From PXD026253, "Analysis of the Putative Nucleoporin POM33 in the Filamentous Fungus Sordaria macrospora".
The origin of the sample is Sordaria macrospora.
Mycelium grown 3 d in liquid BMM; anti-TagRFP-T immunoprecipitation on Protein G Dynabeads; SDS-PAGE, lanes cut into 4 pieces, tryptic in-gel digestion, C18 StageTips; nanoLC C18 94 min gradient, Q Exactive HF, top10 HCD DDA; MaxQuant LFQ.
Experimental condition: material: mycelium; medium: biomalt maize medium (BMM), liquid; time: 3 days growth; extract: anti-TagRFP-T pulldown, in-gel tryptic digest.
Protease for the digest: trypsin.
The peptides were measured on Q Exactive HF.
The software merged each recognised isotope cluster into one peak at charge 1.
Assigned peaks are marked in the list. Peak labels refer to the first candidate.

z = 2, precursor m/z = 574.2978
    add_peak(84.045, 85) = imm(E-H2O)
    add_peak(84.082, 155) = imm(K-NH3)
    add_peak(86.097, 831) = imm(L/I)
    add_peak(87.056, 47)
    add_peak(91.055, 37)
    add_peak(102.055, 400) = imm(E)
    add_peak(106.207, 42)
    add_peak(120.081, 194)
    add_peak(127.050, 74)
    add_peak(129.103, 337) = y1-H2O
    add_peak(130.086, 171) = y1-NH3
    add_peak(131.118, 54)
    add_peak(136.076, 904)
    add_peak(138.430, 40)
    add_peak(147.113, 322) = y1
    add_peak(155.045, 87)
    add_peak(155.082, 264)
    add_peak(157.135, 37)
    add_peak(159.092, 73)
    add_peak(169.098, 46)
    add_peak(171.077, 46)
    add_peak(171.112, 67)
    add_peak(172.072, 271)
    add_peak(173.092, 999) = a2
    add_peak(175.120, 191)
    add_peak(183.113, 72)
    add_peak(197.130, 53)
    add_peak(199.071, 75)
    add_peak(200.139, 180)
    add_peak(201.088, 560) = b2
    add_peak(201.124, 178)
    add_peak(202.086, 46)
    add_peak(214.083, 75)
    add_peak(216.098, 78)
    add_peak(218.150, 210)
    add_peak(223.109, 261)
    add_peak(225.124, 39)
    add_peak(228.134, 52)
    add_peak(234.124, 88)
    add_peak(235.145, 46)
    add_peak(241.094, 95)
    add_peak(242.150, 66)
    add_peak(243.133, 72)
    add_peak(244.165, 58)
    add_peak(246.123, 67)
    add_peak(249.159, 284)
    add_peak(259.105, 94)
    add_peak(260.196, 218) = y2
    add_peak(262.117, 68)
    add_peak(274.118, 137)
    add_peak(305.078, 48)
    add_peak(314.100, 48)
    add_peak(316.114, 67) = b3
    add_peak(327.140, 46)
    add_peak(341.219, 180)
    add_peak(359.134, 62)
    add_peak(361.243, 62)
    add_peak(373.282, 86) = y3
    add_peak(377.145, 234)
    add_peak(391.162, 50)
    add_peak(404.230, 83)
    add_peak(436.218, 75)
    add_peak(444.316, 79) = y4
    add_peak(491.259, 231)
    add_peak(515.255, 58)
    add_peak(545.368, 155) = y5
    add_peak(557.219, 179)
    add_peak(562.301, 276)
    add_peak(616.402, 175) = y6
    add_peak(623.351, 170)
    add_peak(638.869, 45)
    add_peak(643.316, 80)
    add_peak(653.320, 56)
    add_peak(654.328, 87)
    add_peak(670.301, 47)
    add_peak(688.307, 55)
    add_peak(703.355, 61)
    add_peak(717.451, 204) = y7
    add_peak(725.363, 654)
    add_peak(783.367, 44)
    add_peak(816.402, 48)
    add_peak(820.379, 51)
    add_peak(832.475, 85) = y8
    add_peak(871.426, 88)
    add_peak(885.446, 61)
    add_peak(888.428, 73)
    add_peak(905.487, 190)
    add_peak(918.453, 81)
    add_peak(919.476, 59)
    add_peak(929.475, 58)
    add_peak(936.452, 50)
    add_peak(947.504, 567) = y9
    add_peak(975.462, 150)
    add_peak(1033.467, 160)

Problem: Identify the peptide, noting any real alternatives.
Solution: AEDDTATAILK (99%)

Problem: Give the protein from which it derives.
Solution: CDC48 protein (SMACR_00109, A0A8S8ZNS3), residues 28 to 38.

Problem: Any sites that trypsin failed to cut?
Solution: None.

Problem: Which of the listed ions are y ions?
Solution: y1, y2, y3, y4, y5, y6, y7, y8 and y9.

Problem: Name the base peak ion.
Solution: Ion a2 is the peak at m/z 173.092: the first 2 residues (AE), charge 1+, minus CO.